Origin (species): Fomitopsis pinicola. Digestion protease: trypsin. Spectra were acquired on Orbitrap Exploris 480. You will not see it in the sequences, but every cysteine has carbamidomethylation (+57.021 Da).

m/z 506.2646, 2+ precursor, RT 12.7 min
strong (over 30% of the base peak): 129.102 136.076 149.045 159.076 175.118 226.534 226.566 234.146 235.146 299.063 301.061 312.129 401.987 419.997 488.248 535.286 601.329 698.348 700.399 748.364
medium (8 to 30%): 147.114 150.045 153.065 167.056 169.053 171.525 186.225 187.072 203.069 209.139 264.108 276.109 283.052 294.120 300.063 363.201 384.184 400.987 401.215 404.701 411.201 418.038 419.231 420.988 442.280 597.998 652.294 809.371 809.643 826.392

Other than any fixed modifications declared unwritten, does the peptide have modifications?
None.

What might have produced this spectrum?
SSHVLSPER [99%]

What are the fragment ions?
y1 175.118
b3-H2O 294.120
b3 312.129
y3-NH3 384.184
y3 401.215
b4 411.201
y7 2+ 419.231
y4 488.248
y5 601.329
y6 700.399

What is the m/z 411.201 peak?
The peak at m/z 411.201 belongs to b4, i.e. the first 4 residues (SSHV), charge 1+.